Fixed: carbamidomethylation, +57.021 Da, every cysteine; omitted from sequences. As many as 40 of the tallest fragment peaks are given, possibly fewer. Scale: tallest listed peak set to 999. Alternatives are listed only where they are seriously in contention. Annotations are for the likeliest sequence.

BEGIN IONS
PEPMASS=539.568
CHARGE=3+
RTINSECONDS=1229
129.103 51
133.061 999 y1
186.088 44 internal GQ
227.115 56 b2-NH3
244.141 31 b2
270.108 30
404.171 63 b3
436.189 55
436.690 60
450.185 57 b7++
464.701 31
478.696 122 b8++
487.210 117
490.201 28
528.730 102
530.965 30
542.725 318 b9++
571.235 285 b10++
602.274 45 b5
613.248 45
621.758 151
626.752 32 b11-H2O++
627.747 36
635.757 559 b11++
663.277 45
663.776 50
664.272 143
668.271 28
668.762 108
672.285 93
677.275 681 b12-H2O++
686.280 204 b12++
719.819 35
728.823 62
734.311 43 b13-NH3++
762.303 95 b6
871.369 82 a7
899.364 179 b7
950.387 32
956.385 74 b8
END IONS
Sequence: SRCPTCHGQGETIN - high
Calculated monoisotopic mass: 1615.6831 Da | Explained intensity: 75% | Protein: DnaJ homolog subfamily A member 2-like (LOC113501015, A0A7E5WAV9) | Residues: 178-191 | Species: Trichoplusia ni | Measured neutral mass: 1615.682 Da | Cleavage: one end was not made by the enzyme | Order not fixed by the main ion series: S1-R2, P4-T5

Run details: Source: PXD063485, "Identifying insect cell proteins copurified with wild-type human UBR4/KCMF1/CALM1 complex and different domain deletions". The sample was sourced from Trichoplusia ni. Experimental condition: strain: High Five cells; material: purified recombinant human UBR4/KCMF1/CALM1 complex with copurified insect proteins; extract: HisTrap affinity and size-exclusion purification. The digestion used Asp-N. MS2 spectra: HCD, acquired on Orbitrap Exploris 480.